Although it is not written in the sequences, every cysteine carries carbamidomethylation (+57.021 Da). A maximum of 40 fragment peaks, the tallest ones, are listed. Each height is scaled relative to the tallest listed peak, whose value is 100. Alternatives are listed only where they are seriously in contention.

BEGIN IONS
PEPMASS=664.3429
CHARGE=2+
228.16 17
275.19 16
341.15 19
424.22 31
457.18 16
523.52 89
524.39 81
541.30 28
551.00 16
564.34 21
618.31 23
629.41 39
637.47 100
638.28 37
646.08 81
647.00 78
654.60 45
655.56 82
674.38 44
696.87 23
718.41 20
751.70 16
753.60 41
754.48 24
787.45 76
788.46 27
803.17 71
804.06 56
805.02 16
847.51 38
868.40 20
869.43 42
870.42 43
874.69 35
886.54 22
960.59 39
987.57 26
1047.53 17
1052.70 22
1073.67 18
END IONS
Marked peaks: 637.47 (b5), 655.56 (precursor-H2O++), 638.28 (b5 iso1), 1052.70 (y8-H2O)
Best hit: KEHELMEQKR [0.60]; else none of these [0.40]

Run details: The origin of the sample is Saccharomyces cerevisiae. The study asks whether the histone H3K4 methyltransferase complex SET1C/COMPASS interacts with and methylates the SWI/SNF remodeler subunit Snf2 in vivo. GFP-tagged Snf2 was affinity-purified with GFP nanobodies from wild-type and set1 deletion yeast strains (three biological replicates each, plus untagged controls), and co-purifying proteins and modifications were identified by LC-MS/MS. Experimental condition: material: Snf2-GFP affinity purification; extract: GFP nanobody pull-down, in-gel trypsin digest. Enzyme used for proteolysis: trypsin. Acquired on Orbitrap Fusion. Expect fragment mass errors of up to 0.5 m/z.